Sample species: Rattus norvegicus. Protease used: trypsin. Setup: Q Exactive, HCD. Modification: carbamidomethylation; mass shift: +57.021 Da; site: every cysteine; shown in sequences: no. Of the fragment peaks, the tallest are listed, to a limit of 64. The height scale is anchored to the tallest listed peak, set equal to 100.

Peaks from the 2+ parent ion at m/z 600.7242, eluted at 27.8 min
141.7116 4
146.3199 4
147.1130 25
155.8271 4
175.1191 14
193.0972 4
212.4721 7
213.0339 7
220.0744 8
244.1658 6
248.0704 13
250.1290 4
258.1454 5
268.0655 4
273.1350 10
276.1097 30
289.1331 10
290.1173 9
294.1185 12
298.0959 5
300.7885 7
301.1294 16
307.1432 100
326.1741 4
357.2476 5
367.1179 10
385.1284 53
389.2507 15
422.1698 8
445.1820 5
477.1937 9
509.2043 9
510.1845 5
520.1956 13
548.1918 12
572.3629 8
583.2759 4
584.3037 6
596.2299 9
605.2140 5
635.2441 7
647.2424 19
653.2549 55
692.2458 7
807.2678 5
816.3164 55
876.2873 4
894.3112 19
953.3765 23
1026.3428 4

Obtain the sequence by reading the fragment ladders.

Precursor at m/z 600.7242 and 2+, hence neutral mass 1199.434 Da.

Reading from the C-terminal end, the y series starts at water plus a proton (19.018):
y1 147.1130: +128.0952 = K
y2 307.1432: +160.0302 = C(+57.02)
y3 422.1698: +115.0266 = D
y4 509.2043: +87.0345 = S
y5 596.2299: +87.0256 = S
y6 653.2549: +57.0250 = G
y7 816.3164: +163.0615 = Y
y8 953.3765: +137.0601 = H
Step from the last y ion to MH+: 247.06 = a gap that may be C(+57.02) + S (this step gives no order)

The b series is read from the N-terminus and starts from a proton (1.007):
b2 248.0704: +247.0631 = a gap that may be C(+57.02) + S (this step gives no order)
b3 385.1284: +137.0580 = H
b4 548.1918: +163.0634 = Y
b5 605.2140: +57.0222 = G
b6 692.2458: +87.0318 = S
b8 894.3112: +202.0654 = a gap that may be A + M, or D + S (this step gives no order)
Subtract the last b ion from the whole peptide (MH+, less water): 288.12 = a gap that may be C(+57.02) + K (this step gives no order)

Result: <gap 247.0631>HYGSSDCK, incomplete where a mass is shown.

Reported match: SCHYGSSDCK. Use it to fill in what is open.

247.0631 = SC[Carbamidomethyl] (calculated 247.063)
The peptide's calculated mass is 1199.434 Da.

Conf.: 0.99
Peak identities: 147.1130: y1, 220.0744: a2, 248.0704: b2, 273.1350: internal-HY-CO, 289.1331: y2-H2O, 290.1173: y2-NH3, 298.0959: internal-CH, 301.1294: internal-HY, 307.1432: y2, 367.1179: b3-H2O, 385.1284: b3, 422.1698: y3, 445.1820: internal-HYGS, 477.1937: y8^2, 509.2043: y4, 520.1956: a4, 548.1918: b4, 596.2299: y5, 605.2140: b5, 635.2441: y6-H2O, 653.2549: y6, 692.2458: b6, 816.3164: y7, 876.2873: b8-H2O, 894.3112: b8, 953.3765: y8